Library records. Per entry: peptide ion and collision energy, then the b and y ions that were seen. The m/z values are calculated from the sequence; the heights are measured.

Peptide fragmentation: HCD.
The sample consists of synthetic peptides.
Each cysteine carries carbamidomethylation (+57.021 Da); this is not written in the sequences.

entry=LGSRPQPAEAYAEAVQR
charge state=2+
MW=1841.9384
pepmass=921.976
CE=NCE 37
#mz  rel. int.  assignment
1204.5957  100  y11
1429.7070  86  y13
175.1190  72  y1
414.2459  56  b4
473.2831  52  y4
1370.6699  36  b13
907.4632  32  y8
1007.5269  27  b10
936.4897  25  b9
504.2671  23  b10²⁺
621.3173  16  b12²⁺
639.3573  16  b6
1441.7070  16  b14
836.4261  15  y7
468.7485  14  b9²⁺
1036.5059  14  y9
1668.8340  14  b16
585.7988  12  b11²⁺
1241.6273  12  b12
1170.5902  11  b11
171.1128  10  b2
1540.7754  10  b15
303.1775  9  y2
673.3628  9  y6
685.8386  9  b13²⁺
602.3256  7  y5
793.4077  7  y14²⁺
1107.5430  7  y10
258.1448  6  b3
511.2987  5  b5
715.3572  4  y13²⁺

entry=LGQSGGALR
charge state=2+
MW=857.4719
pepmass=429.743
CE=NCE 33
#mz  rel. int.  assignment
560.3151  100  y6
745.3951  74  y8
473.2831  53  y5
175.1190  33  y1
416.2616  15  y4
171.1128  14  b2
688.3737  14  y7
288.2030  11  y2
299.1714  8  b3
359.2401  8  y3
386.2034  4  b4
237.1452  2  y5²⁺
280.6612  1  y6²⁺

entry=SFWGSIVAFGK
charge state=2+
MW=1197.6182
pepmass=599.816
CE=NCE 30
#mz  rel. int.  assignment
778.4457  100  y8
964.5251  87  y9
235.1077  32  b2
422.2398  29  y4
721.4243  25  y7
521.3082  24  y5
351.2027  21  y3
204.1343  18  y2
482.7662  14  y9²⁺
634.3923  13  y6
478.2085  9  b4
421.1870  6  b3
147.1128  4  y1
848.4301  1  b8

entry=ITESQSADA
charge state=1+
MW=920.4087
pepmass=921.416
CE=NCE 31
#mz  rel. int.  assignment
215.1390  100  b2
431.2137  81  b4
578.2416  57  y6
344.1816  40  b3
363.1510  40  y4
646.3043  38  b6
491.2096  36  y5

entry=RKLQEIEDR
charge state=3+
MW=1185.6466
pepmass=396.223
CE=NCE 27
#mz  rel. int.  assignment
419.1885  100  y3
532.2725  58  y4
290.1459  42  y2
175.1190  37  y1
661.3151  37  y5
328.1979  16  b5²⁺
384.7400  16  b6²⁺
655.3886  16  b5
285.2033  11  b2
398.2874  11  b3
506.7747  11  b8²⁺
526.3460  11  b4
266.6399  5  y4²⁺